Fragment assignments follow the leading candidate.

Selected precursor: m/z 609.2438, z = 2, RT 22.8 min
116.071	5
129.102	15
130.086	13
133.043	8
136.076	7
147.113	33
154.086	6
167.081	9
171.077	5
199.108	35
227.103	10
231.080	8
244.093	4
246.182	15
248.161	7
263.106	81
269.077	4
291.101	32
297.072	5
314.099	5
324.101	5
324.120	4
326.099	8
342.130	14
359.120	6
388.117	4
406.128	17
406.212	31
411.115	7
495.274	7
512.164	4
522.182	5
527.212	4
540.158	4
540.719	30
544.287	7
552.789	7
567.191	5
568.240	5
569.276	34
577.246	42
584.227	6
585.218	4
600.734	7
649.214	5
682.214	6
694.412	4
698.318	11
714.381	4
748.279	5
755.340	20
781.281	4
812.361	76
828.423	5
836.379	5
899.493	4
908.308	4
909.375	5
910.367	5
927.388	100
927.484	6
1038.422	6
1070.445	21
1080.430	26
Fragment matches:
147.113  y1
246.182  y2
406.212  y3
569.276  y4
698.318  y5
755.340  y6
812.361  y7
927.388  y8
1070.445  y9
291.101  b2
406.128  b3
649.214  b6
129.102  y1-H2O
130.086  y1-NH3
909.375  y8-H2O
910.367  y8-NH3
527.212  y9-NH3++
227.103  b2-CH4SO
342.130  b3-CH4SO
388.117  b3-H2O
585.218  b6-CH4SO
748.279  b7-CH4SO
908.308  b8-CH4SO
263.106  a2
577.246  parent-CH4SO++
600.734  parent-NH3++
244.093  int GGE
324.101  int YC[+57.0215]
359.120  int DGGE
133.043  imm. C(cam)
136.076  imm. Y
Suggested sequence: M[+15.9949]E[+14.0157]DGGEYC[+57.0215]VK
Reliability: very likely, 90%
Lower-ranked matches: nothing close
Modified residues: oxidation on M1, methylation on E2 and carbamidomethylation on C8
Molecular formula: C49H76N12O20S2
Calculated mass: 1216.4740 Da
Precursor error: -0.8 ppm
Intensity explained: 71%
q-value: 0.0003
Observed mass: 1216.473 Da

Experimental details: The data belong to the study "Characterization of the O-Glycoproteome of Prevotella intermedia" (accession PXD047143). The sample analysed here came from Prevotella intermedia ATCC 25611 = DSM 20706. Protease for the digest: trypsin. Source instrument: Orbitrap Fusion Lumos.